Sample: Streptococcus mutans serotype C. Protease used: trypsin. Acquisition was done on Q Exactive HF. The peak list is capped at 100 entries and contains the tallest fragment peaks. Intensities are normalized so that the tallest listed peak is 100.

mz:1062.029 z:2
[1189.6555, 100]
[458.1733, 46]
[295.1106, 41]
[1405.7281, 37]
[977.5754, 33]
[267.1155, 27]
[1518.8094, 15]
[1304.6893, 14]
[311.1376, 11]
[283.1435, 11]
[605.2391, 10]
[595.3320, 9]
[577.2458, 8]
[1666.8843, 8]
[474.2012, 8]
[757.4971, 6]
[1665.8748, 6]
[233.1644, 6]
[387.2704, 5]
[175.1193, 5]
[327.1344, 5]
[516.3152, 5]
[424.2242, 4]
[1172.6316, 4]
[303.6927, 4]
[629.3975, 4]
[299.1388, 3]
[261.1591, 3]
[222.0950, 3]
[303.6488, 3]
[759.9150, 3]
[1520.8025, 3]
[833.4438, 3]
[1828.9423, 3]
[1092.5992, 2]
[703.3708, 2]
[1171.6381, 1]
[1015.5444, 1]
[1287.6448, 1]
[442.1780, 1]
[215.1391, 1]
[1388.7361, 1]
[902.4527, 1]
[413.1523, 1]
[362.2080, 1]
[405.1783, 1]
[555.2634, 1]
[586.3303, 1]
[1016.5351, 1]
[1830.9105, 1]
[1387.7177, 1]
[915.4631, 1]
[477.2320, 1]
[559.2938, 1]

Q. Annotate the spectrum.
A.
y(1)+ +R 175.1193
y(3)+ +VI 387.2704
y(4)+ +E 516.3152
y(5)+ +I 629.3975
y(6)+ +K 757.4971
y(8)+ +GY 977.5754
y(9)+ +D 1092.5992
y(10)+ +P 1189.6555
y(10)++ 595.3320
y(11)+ +D 1304.6893
y(12)+ +T 1405.7281
y(12)++ 703.3708
y(13)+ +I 1518.8094
y(13)++ 759.9150
y(14)+ +F 1665.8748
y(14)++ 833.4438
y(15)+ +Y 1828.9423
b(2)+ +MY 295.1106
b(3)+ +Y 458.1733
b(4)+ +F 605.2391
y(10)-H2O+ 1171.6381
y(10)-NH3+ 1172.6316
y(10)-H2O++ 586.3303
y(11)-NH3+ 1287.6448
y(12)-H2O+ 1387.7177
a(2)+ 267.1155
a(4)+ 577.2458
int IT 215.1391
int FI-CO 233.1644
int FI 261.1591
int YF-CO 283.1435
int YY-CO 299.1388
int YF 311.1376
int YY 327.1344
int FIT 362.2080
int YFI 424.2242
int YYF 474.2012
int FITD 477.2320
y(14)+ isotope 1666.8843

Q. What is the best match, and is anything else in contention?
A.
1. MYYFITDPDGYKIEVIR (99%)

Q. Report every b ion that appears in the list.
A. b2, b3 and b4.

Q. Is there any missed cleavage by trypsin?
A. Uncut after K12; total 1.

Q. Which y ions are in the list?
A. y1, y3, y4, y5, y6, y8, y9, y10, y11, y12, y13, y14 and y15.

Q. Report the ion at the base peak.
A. m/z 1189.6555, ion y(10)+, the last 10 residues (PDGYKIEVIR), charge 1+.